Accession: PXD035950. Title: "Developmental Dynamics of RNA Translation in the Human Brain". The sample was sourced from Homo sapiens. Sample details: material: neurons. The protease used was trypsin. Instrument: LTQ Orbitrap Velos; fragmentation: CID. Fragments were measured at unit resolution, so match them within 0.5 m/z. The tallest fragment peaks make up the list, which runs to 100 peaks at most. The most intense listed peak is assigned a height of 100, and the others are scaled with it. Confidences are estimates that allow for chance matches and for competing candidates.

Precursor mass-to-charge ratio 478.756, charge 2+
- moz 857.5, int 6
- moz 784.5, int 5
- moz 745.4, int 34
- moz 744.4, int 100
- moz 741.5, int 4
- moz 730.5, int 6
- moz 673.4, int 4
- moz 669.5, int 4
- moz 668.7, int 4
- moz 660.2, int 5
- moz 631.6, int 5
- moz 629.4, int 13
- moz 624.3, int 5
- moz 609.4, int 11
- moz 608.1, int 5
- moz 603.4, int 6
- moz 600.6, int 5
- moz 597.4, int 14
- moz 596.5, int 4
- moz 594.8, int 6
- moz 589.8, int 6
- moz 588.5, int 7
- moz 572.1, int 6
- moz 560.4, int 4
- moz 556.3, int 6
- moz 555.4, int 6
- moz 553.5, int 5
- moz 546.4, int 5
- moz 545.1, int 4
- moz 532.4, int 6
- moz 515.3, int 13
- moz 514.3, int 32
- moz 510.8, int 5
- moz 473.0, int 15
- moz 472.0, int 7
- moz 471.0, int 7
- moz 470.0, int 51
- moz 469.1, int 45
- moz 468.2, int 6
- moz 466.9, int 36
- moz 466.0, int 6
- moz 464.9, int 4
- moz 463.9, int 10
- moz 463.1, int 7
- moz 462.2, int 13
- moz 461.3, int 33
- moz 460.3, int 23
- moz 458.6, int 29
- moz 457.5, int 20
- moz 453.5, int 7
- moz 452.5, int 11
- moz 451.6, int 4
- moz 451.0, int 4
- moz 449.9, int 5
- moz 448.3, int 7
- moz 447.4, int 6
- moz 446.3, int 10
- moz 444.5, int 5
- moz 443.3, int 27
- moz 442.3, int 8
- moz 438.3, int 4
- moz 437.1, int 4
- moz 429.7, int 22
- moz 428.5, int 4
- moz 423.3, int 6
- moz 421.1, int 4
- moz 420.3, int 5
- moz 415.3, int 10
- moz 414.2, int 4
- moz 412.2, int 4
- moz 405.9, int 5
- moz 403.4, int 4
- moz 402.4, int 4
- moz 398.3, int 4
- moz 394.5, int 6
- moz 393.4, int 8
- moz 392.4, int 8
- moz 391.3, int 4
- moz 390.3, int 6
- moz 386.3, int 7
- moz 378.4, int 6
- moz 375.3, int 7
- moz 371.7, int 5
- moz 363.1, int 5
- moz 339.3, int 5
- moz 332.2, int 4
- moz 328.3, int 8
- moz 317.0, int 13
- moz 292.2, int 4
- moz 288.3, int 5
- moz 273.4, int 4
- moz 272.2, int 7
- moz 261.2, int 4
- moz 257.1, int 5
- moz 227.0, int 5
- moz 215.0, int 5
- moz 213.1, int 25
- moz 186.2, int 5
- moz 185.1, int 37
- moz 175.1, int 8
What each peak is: 175.1 is y1, 288.3 is y2, 514.3 is y4, 629.4 is y5, 744.4 is y6, 857.5 is y7, 213.1 is b2, 328.3 is b3, 443.3 is b4, 185.1 is a2, 415.3 is a4, 470.0 is precursor-H2O^2+, 515.3 is y4 iso1, 745.4 is y6 iso1
Sequence: VLDDPELR, 98%
PTMs: none
Explained intensity: 35%
Bonds covered: 6 of 7
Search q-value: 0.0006
Source protein: Glutaredoxin-related protein 5, mitochondrial (GLRX5, Q86SX6)
Protein's organism: Homo sapiens
Measured neutral mass: 955.497 Da
Peptide ends: one end was not made by the enzyme